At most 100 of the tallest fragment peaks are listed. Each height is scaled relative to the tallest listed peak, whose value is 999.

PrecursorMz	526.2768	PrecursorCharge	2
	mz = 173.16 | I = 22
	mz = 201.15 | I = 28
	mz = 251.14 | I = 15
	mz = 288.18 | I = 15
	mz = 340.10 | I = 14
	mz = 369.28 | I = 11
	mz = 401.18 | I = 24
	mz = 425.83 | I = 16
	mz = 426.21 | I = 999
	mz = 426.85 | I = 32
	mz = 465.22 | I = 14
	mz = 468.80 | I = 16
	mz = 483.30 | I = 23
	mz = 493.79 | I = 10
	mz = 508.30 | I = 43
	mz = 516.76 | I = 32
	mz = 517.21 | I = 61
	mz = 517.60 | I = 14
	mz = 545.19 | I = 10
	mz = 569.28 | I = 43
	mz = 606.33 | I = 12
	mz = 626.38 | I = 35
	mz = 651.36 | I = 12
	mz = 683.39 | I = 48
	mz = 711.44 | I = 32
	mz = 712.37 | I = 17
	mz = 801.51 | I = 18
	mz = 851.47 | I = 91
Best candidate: SLPAGGPAPER
Conf.: 0.99
PTMs: none; Molecular formula: C45H74N14O15; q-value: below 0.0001; Taxon: Prymnesium parvum; Residues whose order the peaks leave open: S1-L2, P3-A4, P7-A8, P9-R11
Peak annotations:
  426.21 b5
  851.47 y9
  517.21 precursor-H2O++
  683.39 y7
  569.28 y5
  626.38 y6
  201.15 b2
  401.18 y3
  483.30 b6
  173.16 a2
  465.22 b6-H2O
  651.36 b8
  369.28 b4

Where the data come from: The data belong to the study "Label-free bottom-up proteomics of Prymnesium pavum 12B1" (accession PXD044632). The sample was sourced from Prymnesium parvum. Experimental condition: strain: 12B1; material: lyophilized cell pellet; extract: tryptic peptides (urea/SDS lysate). The sample was digested using trypsin. Acquired on Orbitrap Fusion with CID. Fragment masses are of low resolution, good to about 0.5 m/z.